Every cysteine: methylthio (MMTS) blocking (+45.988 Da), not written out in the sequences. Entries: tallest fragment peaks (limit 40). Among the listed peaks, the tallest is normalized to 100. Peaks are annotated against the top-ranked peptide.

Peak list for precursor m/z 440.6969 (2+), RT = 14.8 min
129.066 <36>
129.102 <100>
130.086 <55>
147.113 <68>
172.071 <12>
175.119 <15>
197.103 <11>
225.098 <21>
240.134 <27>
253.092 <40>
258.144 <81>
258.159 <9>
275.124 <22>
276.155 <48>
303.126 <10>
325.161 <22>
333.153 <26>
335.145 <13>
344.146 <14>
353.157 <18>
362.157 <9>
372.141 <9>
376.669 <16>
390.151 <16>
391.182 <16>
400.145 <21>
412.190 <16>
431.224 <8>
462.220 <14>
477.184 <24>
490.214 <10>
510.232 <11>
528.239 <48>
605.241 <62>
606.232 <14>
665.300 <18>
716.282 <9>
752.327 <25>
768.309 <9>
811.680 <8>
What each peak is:
m/z 147.113: y1 +K
m/z 276.155: y2 +E
m/z 391.182: y3 +D
m/z 528.239: y4 +H
m/z 665.300: y5 +H
m/z 333.153: y5 2+
m/z 752.327: y6 +S
m/z 376.669: y6 2+
m/z 412.190: y7 2+ +A
m/z 129.066: b2 +GA
m/z 353.157: b4 +SH
m/z 490.214: b5 +H
m/z 605.241: b6 +D
m/z 303.126: b6 2+
m/z 129.102: y1-H2O
m/z 130.086: y1-NH3
m/z 258.144: y2-H2O
m/z 510.232: y4-H2O
m/z 335.145: b4-H2O
m/z 325.161: a4
m/z 462.220: a5
m/z 197.103: internal SH-CO
m/z 225.098: internal SH
m/z 253.092: internal HD
m/z 275.124: internal HH
m/z 344.146: internal SHH-H2O
m/z 362.157: internal SHH
m/z 390.151: internal HHD
m/z 477.184: internal SHHD
Sequences that fit:
1. GASHHDEK 99%
Mods: none
Elemental formula: C35H53N13O14
Bonds covered: 7 of 7
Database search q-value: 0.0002
Organism: Marchantia polymorpha
Order taken from the database: none

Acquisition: Source organism: Marchantia polymorpha. Digested with trypsin. These are HCD spectra acquired on Orbitrap Exploris 480.